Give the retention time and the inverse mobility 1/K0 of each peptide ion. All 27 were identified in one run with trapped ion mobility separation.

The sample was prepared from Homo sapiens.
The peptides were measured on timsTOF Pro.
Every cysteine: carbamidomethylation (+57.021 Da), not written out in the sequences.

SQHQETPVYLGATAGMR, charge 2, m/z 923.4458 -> 1/K0 1.108, RT 42.7 min
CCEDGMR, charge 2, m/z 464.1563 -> 1/K0 0.795, RT 4.2 min
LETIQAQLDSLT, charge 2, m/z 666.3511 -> 1/K0 0.952, RT 77.8 min
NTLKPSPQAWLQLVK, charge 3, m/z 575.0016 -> 1/K0 0.900, RT 71.3 min
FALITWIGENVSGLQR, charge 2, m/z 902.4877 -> 1/K0 1.104, RT 99.1 min
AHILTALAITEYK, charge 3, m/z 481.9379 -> 1/K0 0.820, RT 58.8 min
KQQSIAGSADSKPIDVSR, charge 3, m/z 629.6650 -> 1/K0 0.869, RT 27.1 min
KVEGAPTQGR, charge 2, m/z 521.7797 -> 1/K0 0.827, RT 1.9 min
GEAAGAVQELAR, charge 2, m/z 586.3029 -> 1/K0 0.933, RT 36.1 min
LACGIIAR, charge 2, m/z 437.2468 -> 1/K0 0.800, RT 34.7 min
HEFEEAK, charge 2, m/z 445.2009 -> 1/K0 0.820, RT 2.2 min
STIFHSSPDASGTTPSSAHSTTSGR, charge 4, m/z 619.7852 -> 1/K0 0.898, RT 28.1 min
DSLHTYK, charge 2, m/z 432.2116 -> 1/K0 0.788, RT 8.5 min
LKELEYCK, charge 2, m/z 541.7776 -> 1/K0 0.880, RT 24.2 min
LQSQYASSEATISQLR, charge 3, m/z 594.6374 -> 1/K0 0.901, RT 49.2 min
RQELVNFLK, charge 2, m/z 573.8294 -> 1/K0 0.900, RT 46.3 min
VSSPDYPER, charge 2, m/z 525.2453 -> 1/K0 0.827, RT 24.6 min
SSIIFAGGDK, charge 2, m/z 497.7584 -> 1/K0 0.812, RT 39.7 min
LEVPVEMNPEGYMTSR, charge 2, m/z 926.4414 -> 1/K0 1.113, RT 72.9 min
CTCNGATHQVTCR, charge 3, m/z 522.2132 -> 1/K0 0.835, RT 12.8 min
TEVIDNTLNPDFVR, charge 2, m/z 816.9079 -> 1/K0 1.048, RT 63.5 min
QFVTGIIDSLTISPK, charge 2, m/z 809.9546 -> 1/K0 1.104, RT 87.8 min
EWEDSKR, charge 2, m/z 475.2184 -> 1/K0 0.803, RT 2.1 min
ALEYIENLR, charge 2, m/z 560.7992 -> 1/K0 0.903, RT 54.3 min
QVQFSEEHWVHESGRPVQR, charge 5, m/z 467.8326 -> 1/K0 0.811, RT 36.7 min
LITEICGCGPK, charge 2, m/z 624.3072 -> 1/K0 0.930, RT 41.4 min
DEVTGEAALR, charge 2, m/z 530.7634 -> 1/K0 0.860, RT 32.8 min